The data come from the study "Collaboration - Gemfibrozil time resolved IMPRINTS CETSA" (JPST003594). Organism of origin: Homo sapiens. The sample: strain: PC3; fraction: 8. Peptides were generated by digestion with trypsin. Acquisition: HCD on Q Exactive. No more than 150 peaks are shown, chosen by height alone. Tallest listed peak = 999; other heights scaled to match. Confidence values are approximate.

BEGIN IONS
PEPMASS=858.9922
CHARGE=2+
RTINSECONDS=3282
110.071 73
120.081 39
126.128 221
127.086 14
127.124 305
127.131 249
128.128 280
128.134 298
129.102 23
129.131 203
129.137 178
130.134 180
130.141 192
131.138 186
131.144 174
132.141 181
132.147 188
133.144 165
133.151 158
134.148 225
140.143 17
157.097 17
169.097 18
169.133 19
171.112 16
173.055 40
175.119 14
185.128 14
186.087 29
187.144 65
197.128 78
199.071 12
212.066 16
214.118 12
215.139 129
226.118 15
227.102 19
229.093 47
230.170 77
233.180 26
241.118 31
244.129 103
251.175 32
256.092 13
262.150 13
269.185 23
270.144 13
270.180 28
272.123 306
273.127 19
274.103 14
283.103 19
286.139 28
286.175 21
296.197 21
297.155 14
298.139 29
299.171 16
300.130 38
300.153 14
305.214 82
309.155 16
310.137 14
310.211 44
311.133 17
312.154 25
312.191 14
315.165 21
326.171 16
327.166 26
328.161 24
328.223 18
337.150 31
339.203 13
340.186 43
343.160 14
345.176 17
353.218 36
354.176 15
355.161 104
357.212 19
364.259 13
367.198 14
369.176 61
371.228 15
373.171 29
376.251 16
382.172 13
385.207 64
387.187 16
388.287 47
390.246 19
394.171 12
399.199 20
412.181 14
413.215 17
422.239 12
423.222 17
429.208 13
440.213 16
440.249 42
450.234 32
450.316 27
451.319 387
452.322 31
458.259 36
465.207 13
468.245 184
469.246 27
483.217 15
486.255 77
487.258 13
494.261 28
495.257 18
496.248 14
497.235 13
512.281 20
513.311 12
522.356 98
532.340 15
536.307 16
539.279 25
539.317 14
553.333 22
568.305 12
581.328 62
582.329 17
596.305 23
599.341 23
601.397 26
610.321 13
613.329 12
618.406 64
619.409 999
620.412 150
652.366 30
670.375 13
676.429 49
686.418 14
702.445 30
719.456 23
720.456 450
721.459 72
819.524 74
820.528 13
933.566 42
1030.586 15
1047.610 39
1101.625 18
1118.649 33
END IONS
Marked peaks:
619.41  y3
720.46  y4
451.32  y1
272.12  b3
127.12  tag reporter
128.13  tag reporter
128.13  tag reporter
127.13  tag reporter
134.15  tag reporter
126.13  tag reporter
129.13  tag reporter
130.14  tag reporter
132.15  tag reporter
131.14  tag reporter
468.25  b5-18
132.14  tag reporter
130.13  tag reporter
129.14  tag reporter
131.14  tag reporter
133.14  tag reporter
133.15  tag reporter
620.41  y3 iso1
215.14  int. LT
244.13  a3
522.36  y2
305.21  intact tag
197.13  int. LT-18
486.26  b5
819.52  y5
721.46  y4 iso1
187.14  int. LT-28
385.21  b4
581.33  b6-18
229.09  int. NN
310.21  int. LTL-18
933.57  y6
173.06  b2
1047.61  y7
300.13  int. ANN
458.26  a5
1118.65  y8
452.32  y1 iso1
652.37  b7-18
702.45  y4-18
186.09  int. AN
270.18  int. GVL
469.25  b5-18 iso1
601.40  y3-18
328.16  int. NNV
599.34  b6
129.10  int. GV-28
286.18  int. TLA
315.17  int. NVT
399.20  int. ANNV
357.21  a4
273.13  b3 iso1
1101.63  y8-17
328.22  int. LTL
169.10  int. PA
413.22  int. LANN
157.10  int. GV
582.33  b6-18 iso1
299.17  int. LAN
371.23  int. GVLT
1030.59  y7-17
367.20  b4-18
297.16  int. NVT-18
185.13  int. LA
487.26  b5 iso1
270.14  int. TPA
820.53  y5 iso1
670.38  b7
429.21  int. NNVT
214.12  int. NV
Interpretation: DGVLTLANNVTPAK(+304.21) 0.99
Molecular formula: C69[13C]7H130N18[15N]2O24; Matched intensity: 81%; Source protein: Microtubule-associated protein 4 (MAP4, P27816); Location: 561-574; Organism: Homo sapiens; Precursor neutral mass: 1715.970 Da; Order not fixed by the main ion series: D1-G2